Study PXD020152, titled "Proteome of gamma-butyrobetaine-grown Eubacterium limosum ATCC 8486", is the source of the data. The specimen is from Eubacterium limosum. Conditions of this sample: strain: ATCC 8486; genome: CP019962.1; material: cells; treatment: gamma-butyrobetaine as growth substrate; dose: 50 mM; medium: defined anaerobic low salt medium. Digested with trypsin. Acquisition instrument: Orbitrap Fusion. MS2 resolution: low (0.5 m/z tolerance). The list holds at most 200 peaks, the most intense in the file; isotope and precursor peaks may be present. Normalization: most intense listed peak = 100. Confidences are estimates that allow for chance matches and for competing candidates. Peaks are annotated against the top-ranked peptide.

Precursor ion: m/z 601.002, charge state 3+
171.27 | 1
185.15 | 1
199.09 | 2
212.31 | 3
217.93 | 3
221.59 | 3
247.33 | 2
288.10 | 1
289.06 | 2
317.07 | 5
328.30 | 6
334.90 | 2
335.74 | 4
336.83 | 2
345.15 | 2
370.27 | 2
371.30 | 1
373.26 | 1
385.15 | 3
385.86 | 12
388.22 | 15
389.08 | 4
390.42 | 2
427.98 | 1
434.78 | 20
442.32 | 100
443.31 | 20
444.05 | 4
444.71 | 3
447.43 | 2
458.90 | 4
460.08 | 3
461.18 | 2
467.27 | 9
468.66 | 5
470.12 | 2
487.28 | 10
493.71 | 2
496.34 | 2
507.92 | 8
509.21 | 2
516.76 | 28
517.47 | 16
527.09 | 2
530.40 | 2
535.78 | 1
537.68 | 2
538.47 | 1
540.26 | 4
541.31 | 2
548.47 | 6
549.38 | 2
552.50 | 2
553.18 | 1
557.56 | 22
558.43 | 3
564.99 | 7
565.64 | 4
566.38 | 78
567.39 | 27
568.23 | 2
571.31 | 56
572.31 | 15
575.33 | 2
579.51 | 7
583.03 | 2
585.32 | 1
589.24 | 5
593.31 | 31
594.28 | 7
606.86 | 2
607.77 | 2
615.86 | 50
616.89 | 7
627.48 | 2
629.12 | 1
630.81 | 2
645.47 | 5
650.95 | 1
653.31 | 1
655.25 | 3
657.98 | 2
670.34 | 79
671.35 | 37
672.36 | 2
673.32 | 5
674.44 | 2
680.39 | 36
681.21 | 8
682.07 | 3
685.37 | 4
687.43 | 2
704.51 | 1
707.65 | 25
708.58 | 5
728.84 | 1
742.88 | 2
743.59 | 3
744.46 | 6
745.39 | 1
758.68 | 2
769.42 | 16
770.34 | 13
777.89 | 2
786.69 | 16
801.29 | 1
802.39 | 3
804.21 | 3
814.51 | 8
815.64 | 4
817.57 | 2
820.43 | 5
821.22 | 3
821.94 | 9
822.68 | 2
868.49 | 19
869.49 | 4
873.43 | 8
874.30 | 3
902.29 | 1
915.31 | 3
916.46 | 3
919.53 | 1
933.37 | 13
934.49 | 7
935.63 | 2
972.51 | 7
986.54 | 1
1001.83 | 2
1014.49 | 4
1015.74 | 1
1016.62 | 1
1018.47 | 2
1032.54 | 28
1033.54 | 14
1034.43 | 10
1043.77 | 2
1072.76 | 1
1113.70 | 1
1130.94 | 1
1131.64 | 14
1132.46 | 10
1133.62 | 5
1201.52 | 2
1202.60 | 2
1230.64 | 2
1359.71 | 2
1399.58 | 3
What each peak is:
442.32  y4
221.59  y4(2+)
571.31  y5 +E
670.34  y6 +V
769.42  y7 +V
868.49  y8 +V
434.78  y8(2+)
564.99  y10(2+) +FI
657.98  y12(2+) +DA
707.65  y13(2+) +V
742.88  y14(2+) +A
786.69  y15(2+) +S
821.94  y16(2+) +A
317.07  b4
388.22  b5 +A
487.28  b6 +V
673.32  b8 +DA
820.43  b9 +F
933.37  b10 +I
467.27  b10(2+)
1032.54  b11 +V
516.76  b11(2+)
1131.64  b12 +V
566.38  b12(2+)
615.86  b13(2+) +V
1359.71  b14 +E
680.39  b14(2+)
655.25  b8-18
802.39  b9-18
1014.49  b11-18
507.92  b11-18(2+)
557.56  b12-18(2+)
389.08  b5 iso1
443.31  y4 iso1
572.31  y5 iso1
671.35  y6 iso1
674.44  b8 iso1
869.49  y8 iso1
934.49  b10 iso1
1033.54  b11 iso1
1132.46  b12 iso1
Sequence: GTASAVDAFIVVVEPGIR
How sure: confident, 98%
PTMs: none
Intensity explained: 68%
Backbone bonds with an ion: 12 of 17
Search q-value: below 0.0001
From protein: Carbon monoxide dehydrogenase (B2M23_08405, A0AAC9W347)
Location: 153-170
Organism: Eubacterium limosum